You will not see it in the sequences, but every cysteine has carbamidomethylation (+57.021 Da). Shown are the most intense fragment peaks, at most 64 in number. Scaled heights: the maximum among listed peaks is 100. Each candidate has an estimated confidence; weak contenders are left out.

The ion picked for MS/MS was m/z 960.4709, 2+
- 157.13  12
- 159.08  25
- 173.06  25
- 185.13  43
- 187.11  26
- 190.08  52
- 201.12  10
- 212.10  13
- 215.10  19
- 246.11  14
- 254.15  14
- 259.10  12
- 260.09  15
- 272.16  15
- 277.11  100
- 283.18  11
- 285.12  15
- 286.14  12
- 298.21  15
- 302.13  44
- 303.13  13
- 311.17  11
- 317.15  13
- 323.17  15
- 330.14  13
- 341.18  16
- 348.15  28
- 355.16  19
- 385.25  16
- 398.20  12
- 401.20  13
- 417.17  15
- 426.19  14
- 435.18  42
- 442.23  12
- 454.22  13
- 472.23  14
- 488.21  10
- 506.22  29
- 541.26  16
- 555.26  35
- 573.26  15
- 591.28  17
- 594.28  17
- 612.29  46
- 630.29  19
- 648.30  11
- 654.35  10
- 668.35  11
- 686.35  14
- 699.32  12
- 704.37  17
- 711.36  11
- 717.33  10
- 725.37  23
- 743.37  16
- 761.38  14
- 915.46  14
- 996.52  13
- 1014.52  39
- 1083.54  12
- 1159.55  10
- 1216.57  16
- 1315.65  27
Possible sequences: {"IALSSTMGPGVSVDVASASGN": "50%", "IAISSTMGPGVSVDVASASGN": "50%"}
Neutral mass: 1918.927 Da
Marked peaks, assuming the first:
157.13 a2
159.08 int AS
173.06 y2-NH3
185.13 b2
187.11 int VS
190.08 y2
201.12 int LS
212.10 int GPG
215.10 int VD
246.11 int SAS
254.15 int PGV
259.10 y3-H2O
260.09 y3-NH3
272.16 int ALS
277.11 y3
286.14 int DVA
298.21 b3
302.13 int SVD
303.13 int SASG
311.17 int GPGV
317.15 int ASAS
330.14 y4-H2O
341.18 int PGVS
348.15 y4
385.25 b4
401.20 int VSVD
417.17 y5-H2O
435.18 y5
488.21 y6-H2O
506.22 y6
686.35 b7-H2O
704.37 b7
743.37 b8-H2O
761.38 b8
915.46 b10
996.52 b11-H2O
1014.52 b11
1083.54 b12-H2O
1159.55 y13
1216.57 y14
1315.65 b14

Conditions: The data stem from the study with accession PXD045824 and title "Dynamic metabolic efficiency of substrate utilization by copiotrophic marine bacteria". The study covers Alteromonas macleodii and Ruegeria pomeroyi DSS-3. The sample: strain: DSS-3; material: cells; medium: acetate. Enzyme: trypsin. Instrument of acquisition: Orbitrap Fusion.